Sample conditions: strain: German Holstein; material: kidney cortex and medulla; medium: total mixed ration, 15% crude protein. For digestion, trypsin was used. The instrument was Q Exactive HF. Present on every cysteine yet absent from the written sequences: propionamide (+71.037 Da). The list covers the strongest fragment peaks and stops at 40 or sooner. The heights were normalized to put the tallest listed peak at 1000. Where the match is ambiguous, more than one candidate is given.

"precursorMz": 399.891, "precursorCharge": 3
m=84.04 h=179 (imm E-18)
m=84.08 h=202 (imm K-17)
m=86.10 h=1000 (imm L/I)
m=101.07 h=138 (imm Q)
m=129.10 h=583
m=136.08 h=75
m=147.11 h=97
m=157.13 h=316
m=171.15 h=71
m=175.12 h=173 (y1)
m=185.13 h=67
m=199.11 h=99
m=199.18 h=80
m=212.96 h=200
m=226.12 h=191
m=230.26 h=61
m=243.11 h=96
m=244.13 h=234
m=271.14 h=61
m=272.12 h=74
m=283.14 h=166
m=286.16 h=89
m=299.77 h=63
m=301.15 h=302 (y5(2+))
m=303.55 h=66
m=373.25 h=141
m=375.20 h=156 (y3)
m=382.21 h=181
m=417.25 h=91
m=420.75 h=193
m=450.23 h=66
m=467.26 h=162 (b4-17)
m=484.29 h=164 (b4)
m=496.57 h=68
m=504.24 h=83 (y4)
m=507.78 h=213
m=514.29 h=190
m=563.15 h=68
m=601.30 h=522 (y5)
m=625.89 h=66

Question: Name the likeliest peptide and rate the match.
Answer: KINQLPEAER [very high]

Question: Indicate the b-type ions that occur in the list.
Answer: b4.

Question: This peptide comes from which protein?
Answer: Transmembrane protein 126A (TMEM126A, Q32L86), residues 22 to 31.

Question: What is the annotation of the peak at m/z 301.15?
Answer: m/z 301.15 corresponds to y5(2+), i.e. the last 5 residues (PEAER), charge 2+.

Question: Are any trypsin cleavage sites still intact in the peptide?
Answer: 1 altogether: after K1.